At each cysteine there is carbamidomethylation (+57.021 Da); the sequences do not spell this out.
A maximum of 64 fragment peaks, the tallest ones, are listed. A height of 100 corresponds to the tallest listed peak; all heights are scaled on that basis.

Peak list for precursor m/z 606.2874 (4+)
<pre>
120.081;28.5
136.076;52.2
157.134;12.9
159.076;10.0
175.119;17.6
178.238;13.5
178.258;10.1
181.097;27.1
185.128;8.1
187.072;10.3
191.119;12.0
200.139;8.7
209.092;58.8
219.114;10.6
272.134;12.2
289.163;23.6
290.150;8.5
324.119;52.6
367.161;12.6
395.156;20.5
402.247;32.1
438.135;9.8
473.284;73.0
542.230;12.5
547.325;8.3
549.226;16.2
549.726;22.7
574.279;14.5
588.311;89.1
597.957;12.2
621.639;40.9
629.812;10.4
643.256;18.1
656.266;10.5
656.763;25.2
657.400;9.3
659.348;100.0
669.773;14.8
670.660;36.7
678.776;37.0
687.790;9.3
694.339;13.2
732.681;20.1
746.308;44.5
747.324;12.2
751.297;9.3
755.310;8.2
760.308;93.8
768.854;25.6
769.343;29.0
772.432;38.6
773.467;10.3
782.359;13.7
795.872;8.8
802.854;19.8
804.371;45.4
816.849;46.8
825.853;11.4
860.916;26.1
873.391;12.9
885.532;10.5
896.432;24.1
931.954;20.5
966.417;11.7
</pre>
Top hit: EPDAFAALAYDTAYLLADAINR and a calcium ion in place of two protons (+37.947 Da), position not fixed by the fragments
Match confidence: 90%
Precursor neutral mass: 2421.120 Da
Peak annotations:
- 120.081: immonium F
- 136.076: immonium Y
- 157.134: internal AL-CO
- 159.076: internal DA-CO
- 175.119: y1
- 185.128: internal AL
- 187.072: internal DA
- 191.119: internal AF-CO
- 209.092: b2-H2O
- 219.114: internal AF
- 272.134: y2-NH3
- 289.163: y2
- 290.150: internal AFA
- 324.119: b3-H2O
- 395.156: b4-H2O
- 402.247: y3
- 473.284: y4
- 542.230: b5-H2O
- 588.311: y5
- 659.348: y6
- 768.854: y13++
- 772.432: y7
- 804.371: y14++
- 860.916: y15++
- 896.432: y16++
- 931.954: y17++

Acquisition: Biological source: Moorella thermoacetica ATCC 39073. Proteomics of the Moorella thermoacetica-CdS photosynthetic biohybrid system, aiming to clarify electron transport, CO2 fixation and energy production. Sample details: strain: ATCC 39073. Digestion was done with trypsin. Measured on Orbitrap Fusion Lumos (HCD).